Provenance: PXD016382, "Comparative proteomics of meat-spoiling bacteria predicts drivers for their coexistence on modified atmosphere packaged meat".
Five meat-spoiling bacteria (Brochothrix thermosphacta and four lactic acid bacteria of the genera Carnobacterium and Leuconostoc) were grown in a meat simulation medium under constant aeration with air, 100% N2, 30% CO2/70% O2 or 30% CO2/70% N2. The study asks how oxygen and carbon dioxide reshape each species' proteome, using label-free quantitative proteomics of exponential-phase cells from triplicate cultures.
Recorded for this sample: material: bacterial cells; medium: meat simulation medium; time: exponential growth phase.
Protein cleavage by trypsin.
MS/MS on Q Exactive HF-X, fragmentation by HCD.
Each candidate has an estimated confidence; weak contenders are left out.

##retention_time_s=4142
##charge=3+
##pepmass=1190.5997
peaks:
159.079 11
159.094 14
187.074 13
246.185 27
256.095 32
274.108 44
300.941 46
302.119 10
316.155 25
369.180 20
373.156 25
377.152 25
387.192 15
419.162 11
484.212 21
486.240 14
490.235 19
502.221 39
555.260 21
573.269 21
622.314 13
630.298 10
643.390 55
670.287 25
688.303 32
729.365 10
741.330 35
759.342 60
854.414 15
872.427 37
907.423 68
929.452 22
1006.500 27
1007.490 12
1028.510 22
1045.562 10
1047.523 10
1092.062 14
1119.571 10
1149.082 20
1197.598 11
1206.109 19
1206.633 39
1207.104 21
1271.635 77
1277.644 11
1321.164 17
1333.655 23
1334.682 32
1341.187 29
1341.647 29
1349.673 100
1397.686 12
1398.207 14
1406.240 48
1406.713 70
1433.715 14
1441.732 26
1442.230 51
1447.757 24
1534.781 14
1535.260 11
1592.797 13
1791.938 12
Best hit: DASLDWALGVMNNGNTVINHLTNLVGNNSSSDVK (99%)
Molecular formula: C150H241N45O54S | Monoisotopic mass: 3568.7216 Da | Share of listed intensity explained: 69% | Source protein: Fe-S cluster assembly protein SufD (sufD, A0A1D2LDN5) | Taxon: Brochothrix thermosphacta | Precursor neutral mass: 3568.777 Da
Fragment assignments:
159.079,a2
159.094,immonium W
187.074,b2
246.185,y2
256.095,b3-H2O
274.108,b3
302.119,DW internal
316.155,SLD internal
369.180,b4-H2O
373.156,DWA internal
387.192,b4
484.212,b5-H2O
486.240,LDWA internal
502.221,b5
622.314,y6
670.287,b6-H2O
688.303,b6
741.330,b7-H2O
759.342,b7
854.414,b8-H2O
872.427,b8
907.423,y9
929.452,b9
1006.500,y10
1028.510,b10
1092.062,y21(2+)
1119.571,y11
1149.082,y22(2+)
1197.598,y23-NH3(2+)
1206.109,y23(2+)
1271.635,y24(2+)
1321.164,y25(2+)
1334.682,y13
1341.187,y26-NH3(2+)
1349.673,y26(2+)
1406.240,y27(2+)
1441.732,y28(2+)
1442.230,y28(2+) 13C
1447.757,y14
1534.781,y29(2+)